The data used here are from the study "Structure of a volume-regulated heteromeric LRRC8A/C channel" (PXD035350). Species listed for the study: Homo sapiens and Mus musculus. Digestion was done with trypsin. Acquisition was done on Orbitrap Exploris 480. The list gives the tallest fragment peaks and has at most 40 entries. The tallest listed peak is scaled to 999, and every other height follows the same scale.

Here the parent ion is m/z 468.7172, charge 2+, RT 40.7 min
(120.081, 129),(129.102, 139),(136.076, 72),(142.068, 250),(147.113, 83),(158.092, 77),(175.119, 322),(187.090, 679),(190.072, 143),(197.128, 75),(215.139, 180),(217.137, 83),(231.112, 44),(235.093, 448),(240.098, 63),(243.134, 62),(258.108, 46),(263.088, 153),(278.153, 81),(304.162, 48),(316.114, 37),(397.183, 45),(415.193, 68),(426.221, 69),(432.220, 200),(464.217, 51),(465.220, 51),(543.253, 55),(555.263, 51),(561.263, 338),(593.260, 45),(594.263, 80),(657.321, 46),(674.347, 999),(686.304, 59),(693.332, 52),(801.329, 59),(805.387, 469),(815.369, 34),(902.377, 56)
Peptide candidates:
* MMLEQER | very high
Mods: none
Molecular formula: C37H65N11O13S2
Backbone bonds with an ion: 6 of 6
Taxon: Homo sapiens
Precursor neutral mass: 935.420 Da
Ion assignments: 158.092 y1-NH3+, 175.119 y1+, 215.139 internal-LE-CO, 235.093 a2+, 240.098 internal-EQ-H2O, 243.134 internal-LE, 258.108 internal-EQ, 263.088 b2+, 304.162 y2+, 415.193 y3-NH3+, 432.220 y3+, 543.253 y4-H2O+, 561.263 y4+, 657.321 y5-NH3+, 674.347 y5+, 805.387 y6+